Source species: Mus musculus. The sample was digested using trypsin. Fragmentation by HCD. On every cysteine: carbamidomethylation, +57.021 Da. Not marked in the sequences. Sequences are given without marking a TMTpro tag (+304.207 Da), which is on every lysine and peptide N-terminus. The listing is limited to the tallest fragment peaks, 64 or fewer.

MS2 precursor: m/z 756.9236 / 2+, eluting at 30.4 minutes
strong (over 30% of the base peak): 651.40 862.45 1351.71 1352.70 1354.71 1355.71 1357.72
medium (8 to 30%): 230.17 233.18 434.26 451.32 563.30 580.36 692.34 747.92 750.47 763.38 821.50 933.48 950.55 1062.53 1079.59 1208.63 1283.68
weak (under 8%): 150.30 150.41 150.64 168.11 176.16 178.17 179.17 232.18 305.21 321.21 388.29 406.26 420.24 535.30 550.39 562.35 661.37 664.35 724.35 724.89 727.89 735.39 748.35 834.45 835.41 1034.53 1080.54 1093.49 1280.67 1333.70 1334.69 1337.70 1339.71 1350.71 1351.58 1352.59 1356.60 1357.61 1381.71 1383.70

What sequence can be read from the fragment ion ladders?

Precursor at m/z 756.9236 and 2+, hence neutral mass 1511.833 Da.

y series | from C-terminus | start H2O + H+ (19.018):
y1 451.32: +432.30 = K(+304.21)
y2 580.36: +129.04 = E
y3 651.40: +71.04 = A
y4 750.47: +99.07 = V
y5 821.50: +71.03 = A
y6 950.55: +129.05 = E
y7 1079.59: +129.04 = E
What remains between the final y ion and the whole peptide (MH+)? 433.25 = E with the terminal +304.21

b series, read from the N-terminus, beginning at a proton (1.007):
b1 434.26: +433.25 = E with the terminal +304.21
b2 563.30: +129.04 = E
b3 692.34: +129.04 = E
b4 763.38: +71.04 = A
b5 862.45: +99.07 = V
b6 933.48: +71.03 = A
b7 1062.53: +129.05 = E
How far from the last b ion to MH+ minus water? 432.30 = K(+304.21)

The peptide that matches is EEEAVAEK, with a calculated mass of 1511.833 Da.

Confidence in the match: 99%
Fragment matches: b5 at 862.45 | y3 at 651.40 | b4 at 763.38 | y1 at 451.32 | b7 at 1062.53 | b6 at 933.48 | b3 at 692.34 | y2 at 580.36 | b1 at 434.26 | y5 at 821.50 | y4 at 750.47 | parent-18(2+) at 747.92 | y7 at 1079.59 | b2 at 563.30 | y6 at 950.55 | whole tag at 305.21 | a5 at 834.45 | a3 at 664.35 | a1 at 406.26 | a4 at 735.39 | a2 at 535.30 | y2-18 at 562.35 | a7 at 1034.53